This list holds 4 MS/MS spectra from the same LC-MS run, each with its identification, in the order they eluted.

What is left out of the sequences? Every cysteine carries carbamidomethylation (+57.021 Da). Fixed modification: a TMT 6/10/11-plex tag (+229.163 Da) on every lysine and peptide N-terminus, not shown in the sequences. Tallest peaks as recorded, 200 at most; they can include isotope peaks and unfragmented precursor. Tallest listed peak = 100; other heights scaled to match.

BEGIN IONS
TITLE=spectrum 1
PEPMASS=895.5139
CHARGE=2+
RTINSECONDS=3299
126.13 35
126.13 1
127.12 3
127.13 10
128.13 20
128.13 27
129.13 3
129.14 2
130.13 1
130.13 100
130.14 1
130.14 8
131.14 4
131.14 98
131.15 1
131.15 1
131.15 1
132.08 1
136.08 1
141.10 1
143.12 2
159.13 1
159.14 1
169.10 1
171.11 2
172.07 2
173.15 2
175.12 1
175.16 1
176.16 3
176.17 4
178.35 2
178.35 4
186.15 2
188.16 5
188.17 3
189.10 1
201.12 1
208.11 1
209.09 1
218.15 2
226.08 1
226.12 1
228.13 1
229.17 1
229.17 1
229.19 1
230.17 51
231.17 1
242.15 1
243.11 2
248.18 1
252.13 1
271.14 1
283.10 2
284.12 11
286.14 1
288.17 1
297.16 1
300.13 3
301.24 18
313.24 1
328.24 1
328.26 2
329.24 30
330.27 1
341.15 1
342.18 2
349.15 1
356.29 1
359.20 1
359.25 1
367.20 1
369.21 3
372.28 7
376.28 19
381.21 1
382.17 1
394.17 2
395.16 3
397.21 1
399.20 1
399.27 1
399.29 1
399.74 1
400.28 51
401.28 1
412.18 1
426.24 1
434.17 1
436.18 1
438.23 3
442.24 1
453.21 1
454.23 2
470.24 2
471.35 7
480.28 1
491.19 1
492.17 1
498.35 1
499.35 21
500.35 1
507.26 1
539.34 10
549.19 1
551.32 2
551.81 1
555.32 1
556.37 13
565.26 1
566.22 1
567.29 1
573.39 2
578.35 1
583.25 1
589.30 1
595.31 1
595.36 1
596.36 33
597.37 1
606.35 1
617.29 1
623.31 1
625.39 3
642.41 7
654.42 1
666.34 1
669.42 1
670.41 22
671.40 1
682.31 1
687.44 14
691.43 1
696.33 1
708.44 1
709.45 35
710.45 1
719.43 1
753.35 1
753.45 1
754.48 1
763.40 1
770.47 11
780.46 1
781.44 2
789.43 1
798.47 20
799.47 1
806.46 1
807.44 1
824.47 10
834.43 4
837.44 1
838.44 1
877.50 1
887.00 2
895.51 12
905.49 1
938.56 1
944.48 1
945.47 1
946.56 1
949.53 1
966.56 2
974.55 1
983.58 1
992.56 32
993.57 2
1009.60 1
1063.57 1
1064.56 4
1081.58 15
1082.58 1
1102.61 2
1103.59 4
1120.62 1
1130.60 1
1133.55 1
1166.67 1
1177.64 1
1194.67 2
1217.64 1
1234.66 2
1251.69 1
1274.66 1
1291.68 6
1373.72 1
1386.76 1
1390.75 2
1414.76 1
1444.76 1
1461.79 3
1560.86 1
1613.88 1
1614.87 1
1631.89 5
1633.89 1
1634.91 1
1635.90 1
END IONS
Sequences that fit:
  VAVGNQPADIGYK (0.99)
Theoretical neutral mass: 1789.0140 Da; Error: -0.4 ppm; Matched intensity: 86%; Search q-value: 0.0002; Organism: Homo sapiens; Observed mass: 1789.013 Da; Order not fixed by the main ion series: P7-A8
Interpreted peaks: reporter ion (130.13), reporter ion (131.14), whole tag (230.17), b2 (400.28), y4 (709.45), reporter ion (126.13), y3 (596.36), y7 (992.56), b1 (329.24), reporter ion (128.13), b5 (670.41), b3 (499.35), b6 (798.47), reporter ion (128.13), y1 (376.28), a1 (301.24), b9 (1081.58), b4 (556.37), precursor^2 (895.51), PAD internal (284.12), a6 (770.47), y2 (539.34), y5 (824.47), reporter ion (127.13), reporter ion (130.14), a5 (642.41), a3 (471.35), a2 (372.28), y10 (1291.68), y8-NH3 (1103.59), b9-NH3 (1064.56), reporter ion (131.14), reporter ion (129.13), reporter ion (127.12), y12 (1461.79), GNQ internal (300.13), y11 (1390.75), b8 (966.56), b10 (1194.67), NQ internal (243.11), precursor-NH3^2 (887.00), GN internal (172.07), AV internal (171.11), b6-NH3 (781.44), PADIG internal (454.23), AV-CO internal (143.12), y9 (1234.66), AVGN internal (342.18), y7 M+1 (993.57), y8-H2O (1102.61), reporter ion (129.14), PADI internal (397.21), PA internal (169.10), immonium Y (136.08), y7-H2O (974.55), VGNQ internal (399.20), y8 (1120.62), b11 (1251.69), reporter ion (131.15), reporter ion (130.14), b9 M+1 (1082.58), QPA internal (297.16), y4 M+1 (710.45), VGN internal (271.14), y5-NH3 (807.44), PADIGY internal (617.29), b6 M+1 (799.47), a8 (938.56), y3 M+1 (597.37), y12-NH3 (1444.76), QPAD internal (412.18), y10-NH3 (1274.66), PA-CO internal (141.10), b12 (1414.76), b2 M+1 (401.28), y4-H2O (691.43), reporter ion (131.15), b6-H2O (780.46), QP internal (226.12), y8-H2O^2 (551.81), whole tag M+1 (231.17), a12 (1386.76), y1-NH3 (359.25), y9-NH3 (1217.64), AVG internal (228.13), b3 M+1 (500.35), reporter ion (126.13), DIG internal (286.14), y3-H2O (578.35), a10 (1166.67), y11-NH3 (1373.72), y5-H2O (806.46), b8-NH3 (949.53), b9-H2O (1063.57), reporter ion (130.13), b10-NH3 (1177.64)

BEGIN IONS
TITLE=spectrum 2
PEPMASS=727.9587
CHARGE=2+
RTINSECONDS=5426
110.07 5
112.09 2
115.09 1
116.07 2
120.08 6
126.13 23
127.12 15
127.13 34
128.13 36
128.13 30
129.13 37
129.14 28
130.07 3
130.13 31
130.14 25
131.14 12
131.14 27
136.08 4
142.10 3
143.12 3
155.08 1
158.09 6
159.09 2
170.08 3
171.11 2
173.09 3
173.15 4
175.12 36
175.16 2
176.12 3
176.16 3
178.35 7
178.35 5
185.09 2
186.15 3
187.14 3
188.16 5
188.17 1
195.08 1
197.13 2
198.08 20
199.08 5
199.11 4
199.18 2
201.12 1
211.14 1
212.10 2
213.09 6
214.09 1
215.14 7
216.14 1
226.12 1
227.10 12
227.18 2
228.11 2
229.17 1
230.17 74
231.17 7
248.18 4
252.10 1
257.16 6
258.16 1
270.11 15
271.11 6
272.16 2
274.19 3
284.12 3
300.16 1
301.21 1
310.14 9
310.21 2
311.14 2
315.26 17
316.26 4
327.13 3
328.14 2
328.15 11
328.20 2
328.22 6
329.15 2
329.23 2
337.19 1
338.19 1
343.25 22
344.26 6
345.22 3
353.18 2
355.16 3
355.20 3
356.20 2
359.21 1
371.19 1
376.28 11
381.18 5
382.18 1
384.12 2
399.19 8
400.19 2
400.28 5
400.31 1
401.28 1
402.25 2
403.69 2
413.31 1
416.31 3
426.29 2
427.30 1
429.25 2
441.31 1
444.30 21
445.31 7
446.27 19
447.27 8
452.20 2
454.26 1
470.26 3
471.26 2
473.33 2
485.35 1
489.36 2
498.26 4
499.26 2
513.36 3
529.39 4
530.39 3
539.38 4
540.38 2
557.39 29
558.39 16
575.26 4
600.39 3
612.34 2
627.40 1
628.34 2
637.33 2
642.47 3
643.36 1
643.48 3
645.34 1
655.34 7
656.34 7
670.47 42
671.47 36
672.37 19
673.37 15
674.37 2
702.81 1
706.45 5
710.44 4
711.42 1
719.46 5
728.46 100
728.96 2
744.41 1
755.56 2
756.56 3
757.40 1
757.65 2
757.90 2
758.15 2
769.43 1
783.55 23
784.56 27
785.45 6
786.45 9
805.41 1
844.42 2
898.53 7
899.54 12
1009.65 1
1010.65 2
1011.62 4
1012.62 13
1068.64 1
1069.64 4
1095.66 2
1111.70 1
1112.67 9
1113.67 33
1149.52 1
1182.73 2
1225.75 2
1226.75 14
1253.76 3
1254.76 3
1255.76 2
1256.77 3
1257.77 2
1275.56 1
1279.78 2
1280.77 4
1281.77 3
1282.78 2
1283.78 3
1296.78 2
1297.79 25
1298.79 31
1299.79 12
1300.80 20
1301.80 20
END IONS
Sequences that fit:
  LTLLIPETAVR (0.99)
Theoretical neutral mass: 1453.9071 Da; Error: -2.9 ppm; Matched intensity: 56%; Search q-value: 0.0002; Observed mass: 1453.903 Da; Order not fixed by the main ion series: P6-E7
Interpreted peaks: whole tag (230.17), b4 (670.47), reporter ion (129.13), reporter ion (128.13), y1 (175.12), b4 M+1 (671.47), reporter ion (127.13), reporter ion (130.13), reporter ion (128.13), b3 (557.39), reporter ion (129.14), reporter ion (131.14), reporter ion (130.14), b5 (783.55), reporter ion (126.13), b1 (343.25), b2 (444.30), y6 (672.37), y4 (446.27), a1 (315.26), b3 M+1 (558.39), y6 M+1 (673.37), reporter ion (127.12), reporter ion (131.14), PET internal (328.15), y10 (1112.67), PET-H2O internal (310.14), PETA internal (399.19), y4 M+1 (447.27), whole tag M+1 (231.17), y6-NH3 (655.34), b2 M+1 (445.31), y8 (898.53), y7 (785.45), y2-NH3 (257.16), y1-NH3 (158.09), TLL internal (328.22), b1 M+1 (344.26), a3 (529.39), y9 (1011.62), PETAV internal (498.26), a1 M+1 (316.26), b3-H2O (539.38), a4 (642.47), y1 M+1 (176.12), y3 (345.22), a2 (416.31), y2 (274.19), a3 M+1 (530.39), y3-NH3 (328.20), PETAV internal M+1 (499.26), PET internal M+1 (329.15), PETA internal M+1 (400.19), b2-H2O (426.29), b3-H2O M+1 (540.38), a5 (755.56), TLL-H2O internal (310.21), y6 M+2 (674.37), TAV internal (272.16), y4-NH3 (429.25), PET-H2O internal M+1 (311.14), immonium R-NH3 (112.09), TLL internal M+1 (329.23), TLLI internal (441.31), b7 (1009.65), b2-H2O M+1 (427.30), y2-NH3 M+1 (258.16)

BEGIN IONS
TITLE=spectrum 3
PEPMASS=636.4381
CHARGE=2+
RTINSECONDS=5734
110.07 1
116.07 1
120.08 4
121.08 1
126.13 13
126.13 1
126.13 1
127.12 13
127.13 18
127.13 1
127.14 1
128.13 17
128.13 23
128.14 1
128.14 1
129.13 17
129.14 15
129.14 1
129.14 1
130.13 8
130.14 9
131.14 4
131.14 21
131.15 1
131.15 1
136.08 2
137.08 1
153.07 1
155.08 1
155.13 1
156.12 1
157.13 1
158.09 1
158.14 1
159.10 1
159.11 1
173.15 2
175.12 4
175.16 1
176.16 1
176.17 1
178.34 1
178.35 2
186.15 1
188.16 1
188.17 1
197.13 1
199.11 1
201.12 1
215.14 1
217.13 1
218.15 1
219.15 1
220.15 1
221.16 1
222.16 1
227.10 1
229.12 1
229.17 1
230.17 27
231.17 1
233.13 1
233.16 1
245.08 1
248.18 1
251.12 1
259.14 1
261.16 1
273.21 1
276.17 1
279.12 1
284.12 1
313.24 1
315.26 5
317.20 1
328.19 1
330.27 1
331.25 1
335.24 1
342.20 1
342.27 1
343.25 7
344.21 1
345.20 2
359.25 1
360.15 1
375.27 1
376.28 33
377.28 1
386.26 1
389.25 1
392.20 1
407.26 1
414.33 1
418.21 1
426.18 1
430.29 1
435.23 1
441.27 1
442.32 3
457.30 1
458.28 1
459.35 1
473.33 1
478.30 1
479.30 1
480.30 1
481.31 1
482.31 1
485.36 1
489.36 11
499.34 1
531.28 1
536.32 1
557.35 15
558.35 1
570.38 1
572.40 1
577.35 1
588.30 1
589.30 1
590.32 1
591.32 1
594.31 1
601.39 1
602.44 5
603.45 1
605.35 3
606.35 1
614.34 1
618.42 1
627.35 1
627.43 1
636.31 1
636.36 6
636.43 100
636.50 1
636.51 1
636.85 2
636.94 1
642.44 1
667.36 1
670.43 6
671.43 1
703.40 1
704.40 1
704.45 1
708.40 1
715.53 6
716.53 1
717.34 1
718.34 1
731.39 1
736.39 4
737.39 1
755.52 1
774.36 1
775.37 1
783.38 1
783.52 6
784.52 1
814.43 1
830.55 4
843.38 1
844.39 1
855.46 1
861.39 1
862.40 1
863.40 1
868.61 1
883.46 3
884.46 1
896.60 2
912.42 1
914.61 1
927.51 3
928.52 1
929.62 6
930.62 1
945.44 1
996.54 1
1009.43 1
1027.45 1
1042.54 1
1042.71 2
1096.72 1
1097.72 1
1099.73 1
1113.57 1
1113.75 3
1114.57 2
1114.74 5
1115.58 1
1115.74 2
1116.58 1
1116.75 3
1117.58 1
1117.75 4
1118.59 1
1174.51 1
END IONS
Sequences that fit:
  IVDILLK (0.99)
Theoretical neutral mass: 1270.8630 Da; Error: -1.1 ppm; Matched intensity: 58%; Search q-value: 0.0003; Observed mass: 1270.862 Da; Order not fixed by the main ion series: none
Interpreted peaks: y1 (376.28), whole tag (230.17), reporter ion (128.13), reporter ion (131.14), reporter ion (127.13), reporter ion (128.13), reporter ion (129.13), b3 (557.35), reporter ion (129.14), reporter ion (126.13), reporter ion (127.12), y2 (489.36), reporter ion (130.14), reporter ion (130.13), b1 (343.25), b5 (783.52), y4 (715.53), b4 (670.43), y6 (929.62), a1 (315.26), y3 (602.44), reporter ion (131.14), y5 (830.55), b2 (442.32), b6 (896.60), VDI internal (328.19), y1-NH3 (359.25), a2 (414.33), a5 (755.52), reporter ion (128.14), a4 (642.44), reporter ion (127.13), reporter ion (128.14), reporter ion (131.15), precursor-H2O^2 (627.43), b3 M+1 (558.35), reporter ion (127.14), VDIL internal (441.27), DIL internal (342.20), DI internal (229.12), reporter ion (131.15), DI-CO internal (201.12), reporter ion (126.13), reporter ion (129.14), reporter ion (129.14), whole tag M+1 (231.17), y6 M+1 (930.62), reporter ion (126.13), y4 M+1 (716.53), y1 M+1 (377.28), y5-NH3^2 (407.26), a6 (868.61), b4 M+1 (671.43), b5 M+1 (784.52), y3 M+1 (603.45)
Likely interfering peptide: DIFMFITR [z=2] - y1 (175.12), y2 (276.17), y3 (389.25), b2 (458.28), y4 (536.32), b3 (605.35), y5 (667.36), b4 (736.39), y6 (814.43), b5 (883.46), y7 (927.51), b6 (996.54)

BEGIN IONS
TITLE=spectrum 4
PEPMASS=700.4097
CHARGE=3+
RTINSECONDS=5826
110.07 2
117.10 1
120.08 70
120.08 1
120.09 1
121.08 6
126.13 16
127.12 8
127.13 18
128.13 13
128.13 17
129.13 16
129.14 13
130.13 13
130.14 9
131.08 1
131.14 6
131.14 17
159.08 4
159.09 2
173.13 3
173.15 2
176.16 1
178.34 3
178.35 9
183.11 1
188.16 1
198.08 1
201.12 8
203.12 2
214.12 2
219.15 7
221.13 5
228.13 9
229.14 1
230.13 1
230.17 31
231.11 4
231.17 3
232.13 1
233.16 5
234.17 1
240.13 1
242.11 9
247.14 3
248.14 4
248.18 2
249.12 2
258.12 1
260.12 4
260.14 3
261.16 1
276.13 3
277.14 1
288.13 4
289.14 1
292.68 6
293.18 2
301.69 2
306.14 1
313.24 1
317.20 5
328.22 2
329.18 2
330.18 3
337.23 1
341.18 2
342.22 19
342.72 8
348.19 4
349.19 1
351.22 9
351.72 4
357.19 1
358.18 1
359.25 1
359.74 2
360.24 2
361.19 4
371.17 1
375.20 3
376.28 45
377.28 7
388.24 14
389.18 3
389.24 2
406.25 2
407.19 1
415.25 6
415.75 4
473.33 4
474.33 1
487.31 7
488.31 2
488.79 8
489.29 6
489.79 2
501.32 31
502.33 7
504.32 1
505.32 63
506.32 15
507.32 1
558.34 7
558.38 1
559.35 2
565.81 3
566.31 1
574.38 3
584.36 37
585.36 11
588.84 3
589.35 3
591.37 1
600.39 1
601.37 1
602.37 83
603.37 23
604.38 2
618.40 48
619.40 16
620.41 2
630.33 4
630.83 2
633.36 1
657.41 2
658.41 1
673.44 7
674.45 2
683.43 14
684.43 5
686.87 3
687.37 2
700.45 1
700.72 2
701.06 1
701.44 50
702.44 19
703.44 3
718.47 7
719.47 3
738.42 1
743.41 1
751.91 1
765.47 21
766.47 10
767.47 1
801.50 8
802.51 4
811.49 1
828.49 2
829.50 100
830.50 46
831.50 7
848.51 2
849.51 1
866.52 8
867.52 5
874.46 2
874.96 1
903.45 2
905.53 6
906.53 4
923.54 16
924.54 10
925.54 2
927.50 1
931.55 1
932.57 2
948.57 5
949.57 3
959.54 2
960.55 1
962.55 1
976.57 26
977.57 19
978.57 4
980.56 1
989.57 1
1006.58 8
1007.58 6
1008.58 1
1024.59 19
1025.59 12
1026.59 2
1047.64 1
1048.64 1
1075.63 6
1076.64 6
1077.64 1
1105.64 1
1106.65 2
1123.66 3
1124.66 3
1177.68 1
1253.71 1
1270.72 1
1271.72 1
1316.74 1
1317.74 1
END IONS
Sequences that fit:
  SALTVQFVTGTFIEK (0.99)
Theoretical neutral mass: 2098.2080 Da; Error: -0.3 ppm; Matched intensity: 80%; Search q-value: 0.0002; Observed mass: 2098.207 Da; Order not fixed by the main ion series: V5-Q6
Interpreted peaks: b6 (829.50), b4 (602.37), immonium F (120.08), y2 (505.32), y3 (618.40), b6 M+1 (830.50), y1 (376.28), b4-H2O (584.36), b3 (501.32), whole tag (230.17), b7 (976.57), b4 M+1 (603.37), y4 (765.47), b7 M+1 (977.57), y7 (1024.59), reporter ion (127.13), reporter ion (128.13), reporter ion (131.14), reporter ion (126.13), reporter ion (129.13), y6 (923.54), y3 M+1 (619.40), y2 M+1 (506.32), b2 (388.24), b5-H2O (683.43), reporter ion (128.13), reporter ion (129.14), reporter ion (130.13), y7 M+1 (1025.59), b4-H2O M+1 (585.36), y6 M+1 (924.54), y4 M+1 (766.47), reporter ion (130.14), VQ internal (228.13), TGT-H2O internal (242.11), y5 (866.52), a6 (801.50), TV internal (201.12), y7-H2O (1006.58), reporter ion (127.12), y1 M+1 (377.28), y2-H2O (487.31), b3 M+1 (502.33), b6 M+2 (831.50), FV-CO internal (219.15), b8 M+1 (1076.64), immonium F M+1 (121.08), b8 (1075.63), y6-H2O (905.53), y7-H2O M+1 (1007.58), reporter ion (131.14), a7 (948.57), b5-H2O M+1 (684.43), FI-CO internal (233.16), TF-CO internal (221.13), b1 (317.20), y5 M+1 (867.52), GTF-H2O internal (288.13), a6 M+1 (802.51), a3 (473.33), QF-CO internal (248.14), TGT internal (260.12), TF-H2O internal (231.11), b7 M+2 (978.57), FVT internal (348.19), y6-H2O M+1 (906.53), TG internal (159.08), TV-CO internal (173.13), FVT-H2O internal (330.18), QF internal (276.13), FV internal (247.14), a7 M+1 (949.57), a4 (574.38), y8 (1123.66), whole tag M+1 (231.17), y8 M+1 (1124.66), VQF internal (375.20), TF internal (249.12), TVQ internal (329.18), a2 (360.24), b4 M+2 (604.38), b7-NH3 (959.54), y3 M+2 (620.41), y7 M+2 (1026.59), y2-H2O M+1 (488.31), y5-H2O (848.51), y6 M+2 (925.54), b2 M+1 (389.24), y4 M+2 (767.47), b11-H2O M+1 (1317.74), FI internal (261.16), y8-H2O (1105.64), y7-H2O M+2 (1008.58), b8 M+2 (1077.64), TGTF internal (407.19), b6-H2O (811.49), y9 M+1 (1271.72), a3 M+1 (474.33), VQ internal M+1 (229.14), TV-H2O internal (183.11), b7-NH3 M+1 (960.55), FVT internal M+1 (349.19), y2 M+2 (507.32), a8 (1047.64), y1-NH3 (359.25), TG-CO internal (131.08), GTF internal (306.14), y3-H2O (600.39), QF internal M+1 (277.14), y5-H2O M+1 (849.51), y9 (1270.72), GTF-H2O internal M+1 (289.14), b11-H2O (1316.74), a8 M+1 (1048.64), FI-CO internal M+1 (234.17)

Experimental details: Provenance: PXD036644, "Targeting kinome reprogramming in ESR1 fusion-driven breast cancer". The study covers Homo sapiens and Mus musculus. Digestion protease: trypsin. For these measurements the instrument was LTQ Orbitrap and fragmentation was done by HCD.